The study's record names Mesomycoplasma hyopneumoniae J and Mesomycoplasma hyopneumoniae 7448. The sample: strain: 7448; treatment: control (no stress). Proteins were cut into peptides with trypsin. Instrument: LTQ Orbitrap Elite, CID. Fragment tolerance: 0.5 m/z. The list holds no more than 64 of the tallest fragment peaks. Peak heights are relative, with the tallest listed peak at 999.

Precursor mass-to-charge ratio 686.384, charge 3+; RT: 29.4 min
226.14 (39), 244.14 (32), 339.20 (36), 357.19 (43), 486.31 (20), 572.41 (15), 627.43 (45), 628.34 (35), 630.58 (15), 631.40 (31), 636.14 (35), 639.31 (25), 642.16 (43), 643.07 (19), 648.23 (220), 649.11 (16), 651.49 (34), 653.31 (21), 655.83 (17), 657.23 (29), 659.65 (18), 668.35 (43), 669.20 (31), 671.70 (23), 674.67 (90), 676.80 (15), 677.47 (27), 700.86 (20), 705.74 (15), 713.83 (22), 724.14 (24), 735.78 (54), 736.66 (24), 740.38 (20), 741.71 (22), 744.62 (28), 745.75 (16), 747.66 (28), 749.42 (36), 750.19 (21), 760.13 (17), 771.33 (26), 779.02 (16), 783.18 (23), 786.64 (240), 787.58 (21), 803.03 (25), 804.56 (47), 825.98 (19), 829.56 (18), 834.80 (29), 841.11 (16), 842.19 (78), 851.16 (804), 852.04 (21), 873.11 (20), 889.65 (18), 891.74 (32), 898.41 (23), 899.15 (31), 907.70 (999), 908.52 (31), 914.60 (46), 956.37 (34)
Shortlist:
1. DKIETTVRAEGLINQLEK [very high, 99%]
Chemical formula: C88H153N25O31; Calculated monoisotopic mass: 2056.1164 Da; Share of listed intensity explained: 63%; Backbone bonds with an ion: 6 of 17; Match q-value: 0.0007; Organism: Mesomycoplasma hyopneumoniae
Explained peaks: 631.40: y5, 914.60: y8, 636.14: y11++, 786.64: y14++, 851.16: y15++, 907.70: y16++, 244.14: b2, 357.19: b3, 486.31: b4, 226.14: b2-H2O, 648.23: y17+++ or b12-H2O++